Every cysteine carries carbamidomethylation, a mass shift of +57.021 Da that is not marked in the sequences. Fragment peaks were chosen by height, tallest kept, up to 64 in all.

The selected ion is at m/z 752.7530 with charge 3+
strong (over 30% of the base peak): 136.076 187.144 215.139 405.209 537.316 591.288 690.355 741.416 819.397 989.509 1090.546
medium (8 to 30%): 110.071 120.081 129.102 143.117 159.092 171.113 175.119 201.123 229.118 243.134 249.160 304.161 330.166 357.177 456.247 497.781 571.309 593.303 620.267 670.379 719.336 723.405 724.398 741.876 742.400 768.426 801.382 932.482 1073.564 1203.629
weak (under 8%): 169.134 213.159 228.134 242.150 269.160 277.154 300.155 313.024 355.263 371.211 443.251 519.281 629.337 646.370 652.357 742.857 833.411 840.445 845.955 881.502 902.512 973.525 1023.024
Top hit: (+43.01)-LRTLDIQVALTGLEVWTER (0.99)
Modified residues: carbamylation on the N-terminus
Molecular formula: C100H166N28O31
Theoretical neutral mass: 2255.2274 Da
Mass error: +4.3 ppm
Share of listed intensity explained: 66%
Bond coverage: 10 of 18
From protein: Disintegrin and metalloproteinase domain-containing protein 33 (ADAM33, Q9BZ11)
Position in protein: 248-266
Species: Homo sapiens
Observed mass: 2255.237 Da
Stretches of unproven order: L1-A9
Fragment ions: a1 129.102; VA-28 internal 143.117; imm. W 159.092; VA internal 171.113; y1 175.119; TL-28 internal 187.144; LD-28 internal 201.123; TL internal 215.139; QV internal 228.134; LD internal 229.118; IQ internal 242.150; LE internal 243.134; GLE internal 300.155; y2 304.161; TLD internal 330.166; DIQ internal 357.177; y3 405.209; TLDI internal 443.251; DIQV internal 456.247; y4 591.288; y5 690.355; y13-18^2+ 742.400; y6-18 801.382; y6 819.397; y7 932.482; y8 989.509; y9 1090.546; y10 1203.629

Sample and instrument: Species: Homo sapiens. Fragmentation mode: HCD.